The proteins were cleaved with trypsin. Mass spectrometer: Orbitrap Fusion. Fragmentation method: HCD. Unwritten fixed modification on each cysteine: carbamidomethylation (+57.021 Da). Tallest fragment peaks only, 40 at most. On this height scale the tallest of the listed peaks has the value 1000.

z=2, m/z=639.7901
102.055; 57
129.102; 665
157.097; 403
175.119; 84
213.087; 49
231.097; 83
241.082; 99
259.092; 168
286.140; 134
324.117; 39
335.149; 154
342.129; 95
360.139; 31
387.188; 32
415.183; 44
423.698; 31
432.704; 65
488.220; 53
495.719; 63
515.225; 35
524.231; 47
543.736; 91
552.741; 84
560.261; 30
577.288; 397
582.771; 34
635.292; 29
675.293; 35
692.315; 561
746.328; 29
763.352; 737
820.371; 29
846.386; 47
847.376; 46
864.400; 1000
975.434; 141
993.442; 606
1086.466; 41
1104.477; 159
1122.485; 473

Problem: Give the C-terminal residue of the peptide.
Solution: Arginine, written R.

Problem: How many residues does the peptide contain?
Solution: Length: 10 residues.

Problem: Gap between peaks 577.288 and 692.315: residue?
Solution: Gap: 115.027 | Match: aspartate (D) | Residue mass: 115.027

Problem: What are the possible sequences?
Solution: GVEETADK(gg)CR (very strong)

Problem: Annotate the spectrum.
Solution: 102.055 [imm(E)]; 129.102 [a2]; 157.097 [b2]; 175.119 [y1]; 213.087 [internal-ET-H2O]; 231.097 [internal-ET]; 241.082 [internal-EE-H2O]; 259.092 [internal-EE]; 286.140 [b3]; 335.149 [y2]; 342.129 [internal-EET-H2O]; 360.139 [internal-EET]; 387.188 [a4]; 415.183 [b4]; 423.698 [y6-H2O 2+]; 432.704 [y6 2+]; 488.220 [y7-H2O 2+]; 543.736 [b9-H2O 2+]; 552.741 [b9 2+]; 560.261 [y3-NH3]; 577.288 [y3]; 675.293 [y4-NH3]; 692.315 [y4]; 746.328 [y5-NH3]; 763.352 [y5]; 846.386 [y6-H2O]; 847.376 [y6-NH3]; 864.400 [y6]; 975.434 [y7-H2O]; 993.442 [y7]; 1122.485 [y8]

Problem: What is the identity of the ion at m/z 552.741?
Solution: The peak at m/z 552.741 is b9 2+: the first 9 residues (GVEETADKC), charge 2+.

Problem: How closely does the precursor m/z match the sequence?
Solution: The m/z should be 639.7908 in theory, so the error is -1.1 ppm.

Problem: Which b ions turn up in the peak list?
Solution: b2, b3, b4 and b9.